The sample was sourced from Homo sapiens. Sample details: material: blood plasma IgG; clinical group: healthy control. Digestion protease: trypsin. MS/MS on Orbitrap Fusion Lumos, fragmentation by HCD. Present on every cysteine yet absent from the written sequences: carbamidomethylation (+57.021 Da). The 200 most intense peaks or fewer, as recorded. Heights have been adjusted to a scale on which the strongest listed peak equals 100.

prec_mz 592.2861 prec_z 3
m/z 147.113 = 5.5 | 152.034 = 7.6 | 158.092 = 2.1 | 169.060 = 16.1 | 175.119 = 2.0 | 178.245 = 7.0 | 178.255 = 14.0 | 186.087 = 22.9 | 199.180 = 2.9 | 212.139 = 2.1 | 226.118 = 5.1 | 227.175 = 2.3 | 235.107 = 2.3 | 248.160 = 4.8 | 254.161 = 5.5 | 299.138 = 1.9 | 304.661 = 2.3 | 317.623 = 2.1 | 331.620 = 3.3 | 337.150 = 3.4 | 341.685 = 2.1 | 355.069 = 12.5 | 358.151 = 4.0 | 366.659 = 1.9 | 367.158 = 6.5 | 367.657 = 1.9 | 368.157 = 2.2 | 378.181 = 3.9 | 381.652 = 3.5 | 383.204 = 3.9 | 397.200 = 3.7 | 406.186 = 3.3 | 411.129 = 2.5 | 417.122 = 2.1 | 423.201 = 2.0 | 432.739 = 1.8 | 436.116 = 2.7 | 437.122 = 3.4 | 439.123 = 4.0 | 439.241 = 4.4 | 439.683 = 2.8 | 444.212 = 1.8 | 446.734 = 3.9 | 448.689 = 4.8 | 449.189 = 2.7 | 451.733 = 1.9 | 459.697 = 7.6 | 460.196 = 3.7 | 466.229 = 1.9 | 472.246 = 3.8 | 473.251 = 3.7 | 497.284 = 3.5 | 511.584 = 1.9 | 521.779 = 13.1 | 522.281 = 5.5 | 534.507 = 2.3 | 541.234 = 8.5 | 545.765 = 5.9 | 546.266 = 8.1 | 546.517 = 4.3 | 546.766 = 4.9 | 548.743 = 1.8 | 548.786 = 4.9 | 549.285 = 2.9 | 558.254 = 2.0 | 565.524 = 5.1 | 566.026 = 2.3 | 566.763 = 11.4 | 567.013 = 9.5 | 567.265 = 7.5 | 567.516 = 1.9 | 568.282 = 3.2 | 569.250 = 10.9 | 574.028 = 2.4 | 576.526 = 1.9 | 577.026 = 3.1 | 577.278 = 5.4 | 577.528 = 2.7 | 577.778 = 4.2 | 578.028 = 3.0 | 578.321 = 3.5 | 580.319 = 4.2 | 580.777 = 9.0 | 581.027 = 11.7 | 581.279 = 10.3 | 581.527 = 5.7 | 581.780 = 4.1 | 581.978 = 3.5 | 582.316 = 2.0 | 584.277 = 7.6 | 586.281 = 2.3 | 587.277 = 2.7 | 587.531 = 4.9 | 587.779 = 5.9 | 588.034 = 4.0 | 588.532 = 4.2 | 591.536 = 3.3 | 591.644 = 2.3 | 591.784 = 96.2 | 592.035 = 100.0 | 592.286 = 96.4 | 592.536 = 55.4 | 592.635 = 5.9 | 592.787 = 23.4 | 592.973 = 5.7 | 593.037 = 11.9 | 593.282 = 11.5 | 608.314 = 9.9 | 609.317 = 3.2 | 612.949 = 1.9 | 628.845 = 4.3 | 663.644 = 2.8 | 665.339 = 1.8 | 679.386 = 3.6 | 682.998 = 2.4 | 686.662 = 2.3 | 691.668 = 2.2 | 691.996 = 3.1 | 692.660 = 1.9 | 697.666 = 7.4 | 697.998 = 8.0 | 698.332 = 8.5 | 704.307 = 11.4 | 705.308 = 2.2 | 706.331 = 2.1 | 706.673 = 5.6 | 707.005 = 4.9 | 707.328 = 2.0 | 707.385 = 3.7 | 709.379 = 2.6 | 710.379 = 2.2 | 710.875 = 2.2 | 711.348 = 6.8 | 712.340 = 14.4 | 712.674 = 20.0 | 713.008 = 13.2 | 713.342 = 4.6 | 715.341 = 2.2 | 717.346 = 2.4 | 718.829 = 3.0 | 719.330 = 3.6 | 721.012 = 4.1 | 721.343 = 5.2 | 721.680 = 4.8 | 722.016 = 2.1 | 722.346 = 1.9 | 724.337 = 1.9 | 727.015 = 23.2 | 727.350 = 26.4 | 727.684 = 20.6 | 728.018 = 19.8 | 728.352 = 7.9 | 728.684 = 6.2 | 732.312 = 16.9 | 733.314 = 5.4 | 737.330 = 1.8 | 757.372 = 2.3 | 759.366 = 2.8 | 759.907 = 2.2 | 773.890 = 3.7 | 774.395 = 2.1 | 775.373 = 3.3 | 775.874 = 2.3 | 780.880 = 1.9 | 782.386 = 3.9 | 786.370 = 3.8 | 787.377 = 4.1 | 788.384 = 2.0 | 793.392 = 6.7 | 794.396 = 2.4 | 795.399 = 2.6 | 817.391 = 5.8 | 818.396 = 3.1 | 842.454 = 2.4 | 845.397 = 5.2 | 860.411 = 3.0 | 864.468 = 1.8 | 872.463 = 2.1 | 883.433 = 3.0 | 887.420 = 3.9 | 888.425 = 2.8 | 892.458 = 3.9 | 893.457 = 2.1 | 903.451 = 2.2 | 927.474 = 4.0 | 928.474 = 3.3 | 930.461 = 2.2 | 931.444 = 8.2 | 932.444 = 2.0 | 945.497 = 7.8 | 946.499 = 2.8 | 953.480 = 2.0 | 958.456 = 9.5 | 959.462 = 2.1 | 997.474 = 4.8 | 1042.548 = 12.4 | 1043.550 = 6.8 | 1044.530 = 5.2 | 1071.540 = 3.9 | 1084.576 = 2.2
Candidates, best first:
1. NSLRAEDTALYYCAK, fairly confident
PTMs: only the fixed ones; Monoisotopic mass: 1773.8356 Da; Mass error: +0.5 ppm; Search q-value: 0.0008; Observed mass: 1773.836 Da; Peptide ends: one end was not made by the enzyme; Residues the ladder does not order: N1-S2, L3-D7, C13-A14
Annotated peaks: y1 = 147.113, y3 = 378.181, b8++ = 444.212, p-H2O+++ = 586.281, p+++ = 592.286, y5 = 704.307, y5 isotope = 705.308, b7 = 786.370, y13++ = 787.377, y6 = 817.391, y6 isotope = 818.396, b8 = 887.420, b8 isotope = 888.425, a9 = 930.461, b9 = 958.456, b9 isotope = 959.462, a10 = 1043.550, b10 = 1071.540